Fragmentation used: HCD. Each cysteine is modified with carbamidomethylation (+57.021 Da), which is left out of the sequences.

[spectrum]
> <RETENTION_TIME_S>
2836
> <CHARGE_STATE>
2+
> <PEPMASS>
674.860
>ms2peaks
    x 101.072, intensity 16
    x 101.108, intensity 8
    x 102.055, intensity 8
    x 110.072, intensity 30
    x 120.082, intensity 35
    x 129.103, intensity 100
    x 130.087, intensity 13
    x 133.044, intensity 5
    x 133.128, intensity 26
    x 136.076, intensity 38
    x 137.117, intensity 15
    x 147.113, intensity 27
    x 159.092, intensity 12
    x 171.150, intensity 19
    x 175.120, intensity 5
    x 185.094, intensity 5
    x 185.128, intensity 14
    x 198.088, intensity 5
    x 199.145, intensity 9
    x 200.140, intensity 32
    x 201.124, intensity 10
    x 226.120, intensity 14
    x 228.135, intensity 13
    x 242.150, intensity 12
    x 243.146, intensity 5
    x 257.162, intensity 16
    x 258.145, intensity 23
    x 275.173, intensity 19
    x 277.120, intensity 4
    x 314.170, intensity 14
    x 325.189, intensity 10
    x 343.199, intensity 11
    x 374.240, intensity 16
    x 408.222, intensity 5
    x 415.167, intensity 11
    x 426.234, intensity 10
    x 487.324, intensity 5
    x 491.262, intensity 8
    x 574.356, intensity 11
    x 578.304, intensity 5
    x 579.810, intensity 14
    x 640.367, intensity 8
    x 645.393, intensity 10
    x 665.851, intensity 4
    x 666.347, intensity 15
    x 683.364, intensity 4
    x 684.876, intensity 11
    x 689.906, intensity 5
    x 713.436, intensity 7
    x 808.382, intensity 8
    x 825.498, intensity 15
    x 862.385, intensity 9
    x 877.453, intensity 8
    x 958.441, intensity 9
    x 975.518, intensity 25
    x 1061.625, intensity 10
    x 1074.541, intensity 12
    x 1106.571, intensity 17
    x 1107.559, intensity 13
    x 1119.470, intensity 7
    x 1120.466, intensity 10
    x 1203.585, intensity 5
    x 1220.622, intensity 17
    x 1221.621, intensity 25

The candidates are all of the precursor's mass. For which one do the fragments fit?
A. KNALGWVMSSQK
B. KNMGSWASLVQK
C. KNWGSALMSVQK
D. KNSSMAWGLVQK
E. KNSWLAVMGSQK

Option: B; peptide: KNMGSWASLVQK.

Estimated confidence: 99%
Peak identities: 147.113 = y_1 +K, 275.173 = y_2 +Q, 374.240 = y_3 +V, 487.324 = y_4 +L, 574.356 = y_5 +S, 645.393 = y_6 +A, 975.518 = y_9 +GSW, 1106.571 = y_10 +M, 1220.622 = y_11 +N, 243.146 = b_2 +KN, 862.385 = b_8, 1074.541 = b_10 +LV, 129.103 = y_1-H2O, 130.087 = y_1-NH3, 257.162 = y_2-H2O, 258.145 = y_2-NH3, 1203.585 = y_11-NH3, 226.120 = b_2-NH3, 958.441 = b_9-NH3, 101.108 = a_1, 665.851 = precursor-H2O^2, 666.347 = precursor-NH3^2, 101.072 = Imm-Q, 159.092 = Imm-W, 1221.621 = y_11 isotope